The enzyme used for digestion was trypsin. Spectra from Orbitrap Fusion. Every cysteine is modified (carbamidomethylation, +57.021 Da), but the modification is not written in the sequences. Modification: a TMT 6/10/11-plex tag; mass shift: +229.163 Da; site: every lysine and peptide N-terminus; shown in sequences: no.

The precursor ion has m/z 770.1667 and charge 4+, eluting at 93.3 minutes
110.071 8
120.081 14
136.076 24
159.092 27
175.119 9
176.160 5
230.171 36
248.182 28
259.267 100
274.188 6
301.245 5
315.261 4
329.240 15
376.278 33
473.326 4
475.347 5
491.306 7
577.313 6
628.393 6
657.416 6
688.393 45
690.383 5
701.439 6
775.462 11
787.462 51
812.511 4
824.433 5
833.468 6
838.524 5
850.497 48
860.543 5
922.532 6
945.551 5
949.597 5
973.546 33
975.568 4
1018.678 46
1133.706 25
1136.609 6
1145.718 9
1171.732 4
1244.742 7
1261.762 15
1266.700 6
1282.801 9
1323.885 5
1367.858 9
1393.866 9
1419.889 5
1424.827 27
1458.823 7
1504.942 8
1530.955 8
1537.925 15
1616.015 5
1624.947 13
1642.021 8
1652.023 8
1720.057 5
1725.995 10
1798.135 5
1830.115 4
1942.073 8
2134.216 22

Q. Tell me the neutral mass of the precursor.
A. In daltons, 3076.638, from (m/z − 1.00728) × 4.

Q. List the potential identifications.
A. VPFDVWYSETSLYQN(deam)GKIDK - confident, 99%

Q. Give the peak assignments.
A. 787.46 -> b5; 1018.68 -> y5; 688.39 -> b4; 230.17 -> tag ion; 376.28 -> y1; 973.55 -> b6; 159.09 -> W immonium; 1424.83 -> y8; 1133.71 -> y6; 136.08 -> Y immonium; 329.24 -> b1; 1261.76 -> y7; 1537.93 -> y9; 120.08 -> F immonium; 1624.95 -> y10; 1726.00 -> y11; 1942.07 -> y13; 491.31 -> y2; 1244.74 -> y7-NH3; 1136.61 -> b7; 301.25 -> a1; 945.55 -> a6